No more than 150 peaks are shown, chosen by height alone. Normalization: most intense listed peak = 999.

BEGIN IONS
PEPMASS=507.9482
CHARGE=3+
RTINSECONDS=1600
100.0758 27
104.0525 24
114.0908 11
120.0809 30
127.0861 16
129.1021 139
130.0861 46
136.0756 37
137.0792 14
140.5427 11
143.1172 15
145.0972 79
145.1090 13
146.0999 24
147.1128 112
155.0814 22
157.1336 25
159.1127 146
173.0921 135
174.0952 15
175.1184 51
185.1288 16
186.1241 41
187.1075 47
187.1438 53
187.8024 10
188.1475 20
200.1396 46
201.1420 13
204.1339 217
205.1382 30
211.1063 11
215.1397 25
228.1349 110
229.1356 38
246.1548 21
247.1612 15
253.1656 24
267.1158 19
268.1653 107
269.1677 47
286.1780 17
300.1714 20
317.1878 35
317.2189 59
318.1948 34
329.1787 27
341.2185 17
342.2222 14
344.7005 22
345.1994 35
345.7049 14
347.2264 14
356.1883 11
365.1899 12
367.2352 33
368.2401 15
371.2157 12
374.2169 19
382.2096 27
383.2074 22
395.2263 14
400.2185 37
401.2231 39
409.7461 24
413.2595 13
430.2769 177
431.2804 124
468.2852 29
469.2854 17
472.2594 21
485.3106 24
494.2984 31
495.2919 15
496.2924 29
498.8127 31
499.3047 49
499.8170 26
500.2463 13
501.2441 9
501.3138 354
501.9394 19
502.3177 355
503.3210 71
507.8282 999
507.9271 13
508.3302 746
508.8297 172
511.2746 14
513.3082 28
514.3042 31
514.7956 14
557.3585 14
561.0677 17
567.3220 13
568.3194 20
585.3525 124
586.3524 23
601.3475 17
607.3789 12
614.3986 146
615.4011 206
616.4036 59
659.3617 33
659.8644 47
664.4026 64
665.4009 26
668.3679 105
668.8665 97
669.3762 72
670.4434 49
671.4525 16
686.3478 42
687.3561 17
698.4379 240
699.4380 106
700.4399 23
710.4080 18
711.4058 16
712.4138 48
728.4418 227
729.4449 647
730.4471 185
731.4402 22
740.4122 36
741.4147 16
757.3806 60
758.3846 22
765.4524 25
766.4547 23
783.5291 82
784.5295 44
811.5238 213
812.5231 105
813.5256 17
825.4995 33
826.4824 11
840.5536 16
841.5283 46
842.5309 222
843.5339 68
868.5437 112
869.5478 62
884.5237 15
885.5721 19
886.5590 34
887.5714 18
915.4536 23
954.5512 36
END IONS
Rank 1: SVVRDEATGLFTVK 0.99
Mods: none; Error: +1.9 ppm; Bond coverage: 9 of 13; Source protein: Thioredoxin reductase (Amuc_1269, B2URK9); Location: 83-96; Protein's organism: Akkermansia muciniphila
Fragment ions:
y1	147.1128
y3	347.2264
y4	494.2984
y5	607.3789
y6	664.4026
y7	765.4524
y12^2	668.3679
b2	187.1075
b3	286.1780
b6	686.3478
b7	757.3806
b9	915.4536
y1-H2O	129.1021
y1-NH3	130.0861
y8-H2O^2	409.7461
y12-H2O^2	659.3617
b3-H2O	268.1653
a2	159.1127
precursor-H2O^3	501.9394
imm. F	120.0809
b3-H2O M+1	269.1677
y12-H2O^2 M+1	659.8644
y6 M+1	665.4009
y12^2 M+1	668.8665
b6 M+1	687.3561
b7 M+1	758.3846
y7 M+1	766.4547
Probable co-eluting peptide: ATINLALAAR (2+, m/z 507.31): b2 173.0921, y1 175.1184, y2 246.1548, b4 400.2185, y4 430.2769, y5 501.3138, y6 614.3986, y7 728.4418, y8 841.5283

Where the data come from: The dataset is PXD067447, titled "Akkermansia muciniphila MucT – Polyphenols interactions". The sample material stems from Akkermansia muciniphila ATCC BAA-835. Recorded for this sample: strain: MucT (ATCC BAA-835); material: cells; medium: basal medium; treatment: vehicle control; time: 12 h. The digestion used trypsin. Data were collected with HCD fragmentation on Orbitrap Exploris 480.